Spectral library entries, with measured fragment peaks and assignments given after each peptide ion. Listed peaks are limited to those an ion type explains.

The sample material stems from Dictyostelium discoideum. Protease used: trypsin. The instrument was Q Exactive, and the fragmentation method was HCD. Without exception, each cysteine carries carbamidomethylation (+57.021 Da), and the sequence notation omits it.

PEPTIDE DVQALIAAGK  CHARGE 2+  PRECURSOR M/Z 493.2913
72.082	26 <V immonium>
84.045	15 <Q-NH3 immonium>
84.081	3 <K-NH3 immonium>
86.097	35 <L/I immonium>
88.040	7 <a1>
101.072	35 <Q immonium>
129.103	11 <y1-H2O>
147.113	6 <y1>
172.108	3 <int(QA-CO)>
185.129	9 <int(AL)>
186.124	3 <y2-H2O>
187.108	100 <a2>
200.104	8 <int(QA)>
204.135	15 <y2>
215.103	19 <b2>
275.172	16 <y3>
298.214	7 <int(ALI)>
313.189	7 <int(QAL)>
343.164	12 <b3>
346.210	24 <y4>
414.198	2 <b4>
459.295	13 <y5>
572.378	9 <y6>
643.413	22 <y7>
754.451	7 <y8-NH3>
771.475	3 <y8>
Confidence: confident, 99%